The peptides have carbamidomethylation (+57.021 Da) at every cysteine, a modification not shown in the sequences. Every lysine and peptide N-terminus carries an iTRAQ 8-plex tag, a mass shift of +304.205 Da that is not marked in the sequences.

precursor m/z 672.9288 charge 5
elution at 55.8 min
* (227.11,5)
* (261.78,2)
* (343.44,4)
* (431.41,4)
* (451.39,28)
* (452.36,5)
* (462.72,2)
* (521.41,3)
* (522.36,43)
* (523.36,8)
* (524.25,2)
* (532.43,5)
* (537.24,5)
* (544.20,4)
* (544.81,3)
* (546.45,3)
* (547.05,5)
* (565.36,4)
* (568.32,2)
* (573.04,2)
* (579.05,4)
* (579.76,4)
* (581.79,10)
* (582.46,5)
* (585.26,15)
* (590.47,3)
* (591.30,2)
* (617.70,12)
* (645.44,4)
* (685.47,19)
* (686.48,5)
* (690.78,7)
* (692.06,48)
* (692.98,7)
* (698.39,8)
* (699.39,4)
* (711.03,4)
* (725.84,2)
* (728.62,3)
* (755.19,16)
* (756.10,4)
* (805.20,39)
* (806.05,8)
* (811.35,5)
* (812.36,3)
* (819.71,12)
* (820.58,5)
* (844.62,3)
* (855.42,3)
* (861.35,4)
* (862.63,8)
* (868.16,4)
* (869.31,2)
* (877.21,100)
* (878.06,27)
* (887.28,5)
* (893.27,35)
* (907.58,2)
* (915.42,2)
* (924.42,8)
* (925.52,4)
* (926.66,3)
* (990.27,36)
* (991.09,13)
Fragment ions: y1 451.39 | y1 isotope 452.36 | y2 522.36 | y2 isotope 523.36 | b7++ 581.79 | y3 685.47 | y3 isotope 686.48 | y9++ 692.06 | b9++ 755.19 | y11++ 805.20 | b10++ 819.71 | y12++ 862.63 | b11++ 877.21 | b13++ 990.27
Candidate: QREPTM[Oxidation]VW[Dioxidation]QEDPEPEDENLYAK
Probability: 70%
Runners-up: QREP[Oxidation]TMVW[Dioxidation]QEDPEPEDENLYAK - 15%
Protein: NADH dehydrogenase [ubiquinone] 1 beta subcomplex subunit 11, mitochondrial (Ndufb11, A6JZT7)
Position in protein: 46-67
Observed mass: 3359.608 Da

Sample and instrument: The sample under study is from Rattus rattus. The sample: material: INS-1E insulinoma cells; strain: INS-1E. Enzyme: trypsin. Fragmentation was carried out by CID, with LTQ Orbitrap Velos as the instrument. MS2 resolution: low (0.5 m/z tolerance).